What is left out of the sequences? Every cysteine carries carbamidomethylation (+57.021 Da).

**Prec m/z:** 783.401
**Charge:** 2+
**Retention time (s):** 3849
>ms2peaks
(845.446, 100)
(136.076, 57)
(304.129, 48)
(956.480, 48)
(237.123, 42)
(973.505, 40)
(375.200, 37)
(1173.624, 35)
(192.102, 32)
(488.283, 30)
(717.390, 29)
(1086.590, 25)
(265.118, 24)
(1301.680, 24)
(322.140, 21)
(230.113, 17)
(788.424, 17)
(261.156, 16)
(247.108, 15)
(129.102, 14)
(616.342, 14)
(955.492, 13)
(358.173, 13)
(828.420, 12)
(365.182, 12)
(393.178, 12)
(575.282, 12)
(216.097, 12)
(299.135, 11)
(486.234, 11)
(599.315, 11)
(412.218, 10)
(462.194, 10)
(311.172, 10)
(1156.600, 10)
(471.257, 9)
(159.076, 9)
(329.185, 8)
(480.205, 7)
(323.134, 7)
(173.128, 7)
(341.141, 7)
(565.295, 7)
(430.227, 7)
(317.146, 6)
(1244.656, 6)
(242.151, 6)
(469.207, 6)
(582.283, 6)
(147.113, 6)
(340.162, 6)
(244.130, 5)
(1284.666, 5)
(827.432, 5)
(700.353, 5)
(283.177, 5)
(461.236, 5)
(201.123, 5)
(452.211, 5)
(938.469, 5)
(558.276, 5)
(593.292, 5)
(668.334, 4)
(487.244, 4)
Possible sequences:
#1 YTGASLQGATQLNNK	99%
Share of listed intensity explained: 86%
Cleavages seen: 13 of 14
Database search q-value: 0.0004
Protein: Histone deacetylase 3 (Hdac3, O88895)
Residues whose order the peaks leave open: Y1-T2
Fragment matches: 129.10 -> y(1)-H2O; 136.08 -> Y immonium; 147.11 -> y(1); 159.08 -> int(TG); 173.13 -> int(SL-CO); 201.12 -> int(SL); 216.10 -> int(GAS); 230.11 -> int(TQ); 237.12 -> a(2); 242.15 -> int(LQ); 244.13 -> y(2)-NH3; 247.11 -> b(2)-H2O; 261.16 -> y(2); 265.12 -> b(2); 304.13 -> b(3)-H2O; 311.17 -> int(SLQ-H2O); 317.15 -> int(TGAS); 322.14 -> b(3); 329.19 -> int(SLQ); 358.17 -> y(3)-NH3; 365.18 -> a(4); 375.20 -> y(3); 393.18 -> b(4); 452.21 -> a(5); 462.19 -> b(5)-H2O; 471.26 -> y(4)-NH3; 480.21 -> b(5); 488.28 -> y(4); 565.30 -> a(6); 575.28 -> b(6)-H2O; 593.29 -> b(6); 599.32 -> y(5)-NH3; 616.34 -> y(5); 717.39 -> y(6); 788.42 -> y(7); 827.43 -> y(8)-H2O; 828.42 -> y(8)-NH3; 845.45 -> y(8); 955.49 -> y(9)-H2O; 956.48 -> y(9)-NH3; 973.51 -> y(9); 1086.59 -> y(10); 1156.60 -> y(11)-NH3; 1173.62 -> y(11); 1244.66 -> y(12); 1301.68 -> y(13)

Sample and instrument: Origin (species): Mus musculus. Conditions of this sample: strain: Flp-In T-REx 293; material: cells; genotype: TBLR1 knockout; treatment: bait: wild-type TBLR1-mCherry. The digestion used trypsin. The method of fragmentation was HCD.